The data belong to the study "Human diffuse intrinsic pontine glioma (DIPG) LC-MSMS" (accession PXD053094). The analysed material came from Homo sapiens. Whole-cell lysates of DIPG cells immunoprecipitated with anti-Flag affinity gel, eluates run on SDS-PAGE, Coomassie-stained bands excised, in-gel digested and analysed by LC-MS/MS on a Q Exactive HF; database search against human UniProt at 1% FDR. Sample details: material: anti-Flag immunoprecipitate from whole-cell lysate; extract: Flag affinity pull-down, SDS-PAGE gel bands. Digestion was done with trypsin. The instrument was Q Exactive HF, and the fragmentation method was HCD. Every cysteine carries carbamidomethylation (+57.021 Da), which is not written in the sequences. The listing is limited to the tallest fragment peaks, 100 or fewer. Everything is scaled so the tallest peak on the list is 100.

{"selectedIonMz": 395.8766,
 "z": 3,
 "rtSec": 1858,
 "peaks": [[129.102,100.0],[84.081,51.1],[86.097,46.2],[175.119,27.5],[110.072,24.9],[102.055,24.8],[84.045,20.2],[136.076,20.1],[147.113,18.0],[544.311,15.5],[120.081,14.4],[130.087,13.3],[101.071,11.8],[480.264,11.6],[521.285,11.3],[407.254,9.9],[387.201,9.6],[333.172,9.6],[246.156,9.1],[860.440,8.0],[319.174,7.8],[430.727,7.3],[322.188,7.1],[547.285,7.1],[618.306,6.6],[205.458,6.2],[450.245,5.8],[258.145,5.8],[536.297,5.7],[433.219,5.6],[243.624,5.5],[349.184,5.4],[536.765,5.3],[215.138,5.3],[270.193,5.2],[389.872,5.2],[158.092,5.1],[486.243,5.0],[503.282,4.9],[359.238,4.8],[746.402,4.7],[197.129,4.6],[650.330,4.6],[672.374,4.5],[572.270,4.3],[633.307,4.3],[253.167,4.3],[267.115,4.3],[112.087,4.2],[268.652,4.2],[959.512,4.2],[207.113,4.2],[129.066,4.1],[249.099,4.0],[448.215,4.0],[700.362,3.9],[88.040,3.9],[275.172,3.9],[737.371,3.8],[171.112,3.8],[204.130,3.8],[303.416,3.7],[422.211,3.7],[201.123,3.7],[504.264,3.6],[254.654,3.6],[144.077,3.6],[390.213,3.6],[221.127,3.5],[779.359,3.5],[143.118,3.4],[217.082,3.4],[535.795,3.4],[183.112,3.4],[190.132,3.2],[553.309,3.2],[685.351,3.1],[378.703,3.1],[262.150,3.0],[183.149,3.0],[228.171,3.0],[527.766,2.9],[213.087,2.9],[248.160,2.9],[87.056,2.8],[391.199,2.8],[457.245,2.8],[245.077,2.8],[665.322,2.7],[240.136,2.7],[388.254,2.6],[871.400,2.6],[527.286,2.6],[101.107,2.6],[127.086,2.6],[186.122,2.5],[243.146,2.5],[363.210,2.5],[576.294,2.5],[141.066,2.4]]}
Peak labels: 175.119: y1 +R; 322.188: y2 +F; 450.245: y3 +Q; 521.285: y4 +A; 650.330: y5 +E; 779.359: y6 +E; 536.765: y8(2+) +RH; 270.193: b2 +IR; 407.254: b3 +H; 204.130: b3(2+); 536.297: b4 +E; 268.652: b4(2+); 333.172: b5(2+) +E; 158.092: y1-NH3; 433.219: y3-NH3; 504.264: y4-NH3; 633.307: y5-NH3; 527.766: y8-H2O(2+); 253.167: b2-NH3; 127.086: b2-NH3(2+); 389.872: prec-H2O(3+); 84.045: E-H2O immonium; 86.097: L/I immonium; 101.071: Q immonium; 102.055: E immonium; 110.072: H immonium; 112.087: R-NH3 immonium; 120.081: F immonium
Sequence: IRHEEAQFR
Probability correct: 0.99
Modifications: none
Formula: C51H80N18O15
Calculated mass: 1184.6051 Da
Error: +2.5 ppm
Backbone bonds with an ion: 8 of 8
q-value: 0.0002
Stretches of unproven order: none